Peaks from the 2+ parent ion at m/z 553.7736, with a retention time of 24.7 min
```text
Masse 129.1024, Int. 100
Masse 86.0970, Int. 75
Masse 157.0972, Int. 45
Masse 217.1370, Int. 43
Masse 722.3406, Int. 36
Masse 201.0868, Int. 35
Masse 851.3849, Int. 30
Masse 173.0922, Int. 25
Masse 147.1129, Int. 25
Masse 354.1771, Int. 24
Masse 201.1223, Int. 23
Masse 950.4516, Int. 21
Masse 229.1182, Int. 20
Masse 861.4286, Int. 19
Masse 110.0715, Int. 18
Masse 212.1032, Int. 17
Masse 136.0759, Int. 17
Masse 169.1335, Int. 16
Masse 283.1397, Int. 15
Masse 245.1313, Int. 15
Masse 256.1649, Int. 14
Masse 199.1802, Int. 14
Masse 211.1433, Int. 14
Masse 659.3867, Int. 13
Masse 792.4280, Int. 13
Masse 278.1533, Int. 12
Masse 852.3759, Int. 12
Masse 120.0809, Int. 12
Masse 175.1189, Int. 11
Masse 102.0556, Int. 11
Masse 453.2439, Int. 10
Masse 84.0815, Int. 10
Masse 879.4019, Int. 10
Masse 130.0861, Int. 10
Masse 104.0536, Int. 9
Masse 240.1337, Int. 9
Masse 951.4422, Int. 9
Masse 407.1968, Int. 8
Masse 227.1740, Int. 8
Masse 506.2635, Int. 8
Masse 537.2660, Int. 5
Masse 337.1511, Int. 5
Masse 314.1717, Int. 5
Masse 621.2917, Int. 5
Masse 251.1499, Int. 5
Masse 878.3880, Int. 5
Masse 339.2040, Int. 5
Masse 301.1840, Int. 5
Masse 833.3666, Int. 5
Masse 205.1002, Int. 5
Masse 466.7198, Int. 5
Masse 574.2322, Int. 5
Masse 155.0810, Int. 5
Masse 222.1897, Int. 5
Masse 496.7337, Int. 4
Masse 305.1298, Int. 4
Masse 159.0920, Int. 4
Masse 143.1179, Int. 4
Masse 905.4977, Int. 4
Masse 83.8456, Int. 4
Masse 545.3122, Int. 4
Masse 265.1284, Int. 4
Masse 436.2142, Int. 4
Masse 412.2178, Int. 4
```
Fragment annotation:
147.1129 → y1
278.1533 → y2
407.1968 → y3
506.2635 → y4
621.2917 → y5
722.3406 → y6
851.3849 → y7
950.4516 → y8
157.0972 → b2
256.1649 → b3
130.0861 → y1-NH3
833.3666 → y7-H2O
466.7198 → y8-H2O++
129.1024 → a2
84.0815 → K-NH3 immonium
102.0556 → E immonium
104.0536 → M immonium
Putative peptide: GVVETDVEMK
Confidence: firm, 99%
Chemical formula: C46H79N11O18S | Error: +0.1 ppm | Matched intensity: 37% | Backbone bonds with an ion: 8 of 9 | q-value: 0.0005 | From protein: PCI domain-containing protein (PSYICH_LOCUS8796, A0A9P0CZE2) | Taxon: Psylliodes chrysocephalus | Order not fixed by the main ion series: G1-V2

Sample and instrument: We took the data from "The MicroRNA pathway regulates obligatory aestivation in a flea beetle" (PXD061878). Sample organism: Psylliodes chrysocephalus. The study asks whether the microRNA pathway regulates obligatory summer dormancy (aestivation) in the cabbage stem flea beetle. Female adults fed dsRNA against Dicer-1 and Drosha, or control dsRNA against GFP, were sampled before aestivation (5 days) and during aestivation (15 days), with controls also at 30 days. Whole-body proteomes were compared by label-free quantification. Experimental condition: material: whole body, adult females (pool of 4). Protease: trypsin. Note that the data were acquired on Q Exactive with HCD fragmentation.